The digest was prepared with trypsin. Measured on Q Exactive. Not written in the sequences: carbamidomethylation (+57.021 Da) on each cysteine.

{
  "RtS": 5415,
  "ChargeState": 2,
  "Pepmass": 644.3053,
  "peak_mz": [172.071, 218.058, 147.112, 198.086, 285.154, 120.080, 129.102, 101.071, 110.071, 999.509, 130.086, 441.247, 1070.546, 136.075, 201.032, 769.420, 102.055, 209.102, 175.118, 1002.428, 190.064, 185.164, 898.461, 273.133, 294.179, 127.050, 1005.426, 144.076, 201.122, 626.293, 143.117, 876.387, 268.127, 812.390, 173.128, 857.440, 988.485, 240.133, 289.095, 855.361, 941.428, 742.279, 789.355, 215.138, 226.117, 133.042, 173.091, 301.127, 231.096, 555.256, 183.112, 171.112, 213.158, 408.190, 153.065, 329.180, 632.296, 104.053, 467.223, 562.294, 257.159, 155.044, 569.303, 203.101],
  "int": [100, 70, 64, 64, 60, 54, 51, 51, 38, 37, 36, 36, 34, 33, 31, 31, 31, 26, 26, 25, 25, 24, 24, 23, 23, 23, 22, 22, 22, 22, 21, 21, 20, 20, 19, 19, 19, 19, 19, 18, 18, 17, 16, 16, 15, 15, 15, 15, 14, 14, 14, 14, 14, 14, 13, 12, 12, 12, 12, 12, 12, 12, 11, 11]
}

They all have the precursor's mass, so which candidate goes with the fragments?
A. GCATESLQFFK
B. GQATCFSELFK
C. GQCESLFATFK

Answer: A
Matched b and y fragment ions: 10 for A, 2 for B and 2 for C.

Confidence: secure, 99%
Annotated peaks: 101.071 (Q immonium) | 102.055 (E immonium) | 120.080 (F immonium) | 129.102 (y1-H2O) | 130.086 (y1-NH3) | 133.042 (C(cam) immonium) | 147.112 (y1) | 190.064 (a2) | 218.058 (b2) | 289.095 (b3) | 294.179 (y2) | 329.180 (int. SLQ) | 441.247 (y3) | 569.303 (y4) | 769.420 (y6) | 898.461 (y7) | 999.509 (y8) | 1070.546 (y9)
Looks chimeric with: NGLESYAFNM[Oxidation]K, charge 2, m/z 645.29; its peaks: 172.071 (b2) | 285.154 (b3) | 408.190 (y3) | 555.256 (y4) | 626.293 (y5) | 789.355 (y6) | 876.387 (y7) | 1005.426 (y8)